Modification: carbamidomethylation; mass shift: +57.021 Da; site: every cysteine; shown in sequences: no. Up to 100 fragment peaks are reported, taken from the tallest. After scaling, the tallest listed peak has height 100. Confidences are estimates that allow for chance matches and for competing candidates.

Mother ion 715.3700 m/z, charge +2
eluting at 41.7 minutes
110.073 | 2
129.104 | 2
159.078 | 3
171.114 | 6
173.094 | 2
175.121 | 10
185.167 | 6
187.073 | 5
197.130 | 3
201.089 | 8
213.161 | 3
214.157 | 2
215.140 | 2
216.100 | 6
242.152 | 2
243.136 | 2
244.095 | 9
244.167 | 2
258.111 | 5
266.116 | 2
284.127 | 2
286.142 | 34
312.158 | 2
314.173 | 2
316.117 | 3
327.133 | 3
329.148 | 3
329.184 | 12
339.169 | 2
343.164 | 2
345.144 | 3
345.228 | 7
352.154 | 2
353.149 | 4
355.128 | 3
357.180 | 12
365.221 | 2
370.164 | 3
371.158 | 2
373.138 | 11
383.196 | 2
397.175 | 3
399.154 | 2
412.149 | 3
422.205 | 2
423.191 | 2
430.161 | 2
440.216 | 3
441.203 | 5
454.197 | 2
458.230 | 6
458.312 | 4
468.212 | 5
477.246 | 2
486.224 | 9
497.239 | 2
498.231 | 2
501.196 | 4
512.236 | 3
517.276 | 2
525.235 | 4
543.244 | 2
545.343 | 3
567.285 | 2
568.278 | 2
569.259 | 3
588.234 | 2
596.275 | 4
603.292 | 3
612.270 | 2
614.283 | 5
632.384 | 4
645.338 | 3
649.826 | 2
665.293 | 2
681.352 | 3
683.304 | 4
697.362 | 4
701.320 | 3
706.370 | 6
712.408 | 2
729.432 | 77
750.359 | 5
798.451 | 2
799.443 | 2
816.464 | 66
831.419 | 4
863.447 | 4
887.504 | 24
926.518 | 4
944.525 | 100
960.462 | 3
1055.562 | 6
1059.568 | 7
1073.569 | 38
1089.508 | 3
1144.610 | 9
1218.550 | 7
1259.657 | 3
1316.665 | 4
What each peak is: 944.525 is y10, 729.432 is y7, 816.464 is y8, 1073.569 is y11, 286.142 is b3, 887.504 is y9, 357.180 is b4, 329.184 is a4, 373.138 is GDAE internal, 175.121 is y1, 1144.610 is y12, 486.224 is b5, 244.095 is GDA internal, 201.089 is AE internal, 345.228 is y3, 458.230 is a5, 171.114 is b2, 706.370 is precursor-H2O++, 1055.562 is y11-H2O, 216.100 is GAS internal, 187.073 is DA internal, 468.212 is b5-H2O, 258.111 is AEG internal, 614.283 is b7, 683.304 is b8-H2O, 596.275 is b7-H2O, 1316.665 is y14, 632.384 is y6, 525.235 is b6-H2O, 458.312 is y4, 926.518 is y10-H2O, 316.117 is DAE internal, 701.320 is b8, 545.343 is y5, 159.078 is AS internal, 329.148 is AEGA internal, 345.144 is EGAS internal, 543.244 is b6, 365.221 is y7++, 173.094 is AE-CO internal, 712.408 is y7-NH3, 343.164 is ASPS internal, 339.169 is b4-H2O, 649.826 is y14-H2O++, 799.443 is y8-NH3, 798.451 is y8-H2O
Call: LGDAEGASPSSLGLR
Probability correct: 0.99
Elemental formula: C59H100N18O23
Calculated mass: 1428.7209 Da
Error: +3.2 ppm
Cleavages seen: 13 of 14
From protein: Dynein axonemal assembly factor 8 (DNAAF8, Q8IYS4)
Neutral mass: 1428.725 Da
Order not shown by the fragments: G13-L14

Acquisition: Sample from Homo sapiens. Fragmentation: HCD.